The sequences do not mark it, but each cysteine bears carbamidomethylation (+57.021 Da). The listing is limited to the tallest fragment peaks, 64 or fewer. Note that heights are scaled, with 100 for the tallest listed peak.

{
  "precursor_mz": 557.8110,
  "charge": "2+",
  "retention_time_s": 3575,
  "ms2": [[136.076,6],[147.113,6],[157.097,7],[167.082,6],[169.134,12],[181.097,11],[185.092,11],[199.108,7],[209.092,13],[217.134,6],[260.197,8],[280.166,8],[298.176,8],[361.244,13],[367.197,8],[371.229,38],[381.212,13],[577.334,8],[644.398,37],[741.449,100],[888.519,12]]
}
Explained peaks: y1 147.113, int PS-CO 157.097, int PS-H2O 167.082, int PS 185.092, a2 199.108, b2-H2O 209.092, y2 260.197, int PVT-H2O 280.166, int PVT 298.176, y3 361.244, y7 2+ 371.229, int PSPV 381.212, y6 644.398, y7 741.449, y8 888.519
Best hit: EPFPSPVTIK, high, 99%
Modifications: none; Precursor mass error: +0.4 ppm; Matched intensity: 85%; Organism: Mus musculus; Peptide ends: one end was not made by the enzyme; Residues the ladder does not order: E1-P2, S5-V7

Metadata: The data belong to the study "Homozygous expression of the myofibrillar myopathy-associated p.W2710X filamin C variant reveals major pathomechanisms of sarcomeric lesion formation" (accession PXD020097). Species of origin: Mus musculus. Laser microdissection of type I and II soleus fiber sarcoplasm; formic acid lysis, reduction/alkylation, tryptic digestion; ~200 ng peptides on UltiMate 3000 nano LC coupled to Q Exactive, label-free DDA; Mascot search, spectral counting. Recorded for this sample: material: soleus muscle fiber sarcoplasm, laser-microdissected; extract: tryptic digest. Cleavage enzyme: trypsin. Run on Q Exactive.